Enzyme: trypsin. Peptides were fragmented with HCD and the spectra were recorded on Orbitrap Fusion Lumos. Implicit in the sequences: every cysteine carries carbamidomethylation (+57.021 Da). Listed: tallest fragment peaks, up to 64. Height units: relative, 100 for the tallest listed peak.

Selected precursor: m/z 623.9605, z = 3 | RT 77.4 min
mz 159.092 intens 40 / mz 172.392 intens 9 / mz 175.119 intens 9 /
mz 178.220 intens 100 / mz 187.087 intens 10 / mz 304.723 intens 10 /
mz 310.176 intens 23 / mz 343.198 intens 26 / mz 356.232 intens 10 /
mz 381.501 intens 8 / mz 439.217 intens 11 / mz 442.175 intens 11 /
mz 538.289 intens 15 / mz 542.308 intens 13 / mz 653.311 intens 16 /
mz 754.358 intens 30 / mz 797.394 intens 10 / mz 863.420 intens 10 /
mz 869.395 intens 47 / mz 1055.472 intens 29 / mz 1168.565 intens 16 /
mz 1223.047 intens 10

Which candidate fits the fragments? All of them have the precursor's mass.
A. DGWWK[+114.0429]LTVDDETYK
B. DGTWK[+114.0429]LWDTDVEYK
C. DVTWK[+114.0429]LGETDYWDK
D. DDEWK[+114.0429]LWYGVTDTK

B, peptide DGTWK[+114.0429]LWDTDVEYK. A count of matched b and y ions gives 2 for A, 8 for B, 0 for C and 1 for D.

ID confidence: 0.99
Interpreted peaks: 159.092 (imm. W), 310.176 (y2), 356.232 (int K[+114.0429]L), 439.217 (y3), 442.175 (b4-H2O), 538.289 (y4), 542.308 (int WK[+114.0429]L), 653.311 (y5), 754.358 (y6), 797.394 (b6-H2O), 869.395 (y7), 1055.472 (y8), 1168.565 (y9)